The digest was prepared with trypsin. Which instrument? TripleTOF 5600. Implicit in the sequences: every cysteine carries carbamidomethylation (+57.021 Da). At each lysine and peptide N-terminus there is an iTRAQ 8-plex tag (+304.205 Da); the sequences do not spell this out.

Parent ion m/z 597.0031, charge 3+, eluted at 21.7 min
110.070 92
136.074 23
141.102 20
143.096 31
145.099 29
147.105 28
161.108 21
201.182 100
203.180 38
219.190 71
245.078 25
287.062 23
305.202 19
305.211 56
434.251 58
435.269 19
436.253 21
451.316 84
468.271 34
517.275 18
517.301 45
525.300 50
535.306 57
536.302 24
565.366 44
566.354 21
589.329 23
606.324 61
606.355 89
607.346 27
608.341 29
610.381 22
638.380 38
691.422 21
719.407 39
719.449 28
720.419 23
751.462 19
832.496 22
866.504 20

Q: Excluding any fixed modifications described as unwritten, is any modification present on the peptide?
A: Nope.

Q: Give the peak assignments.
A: 136.074 Imm-Y | 305.211 cleaved tag | 451.316 y1 | 468.271 b1 | 525.300 b2 | 565.366 y2 | 610.381 a3 | 638.380 b3 | 751.462 b4 | 866.504 b5

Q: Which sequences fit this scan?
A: YGLLDETQNK (0.99)

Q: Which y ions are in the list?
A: y1 and y2.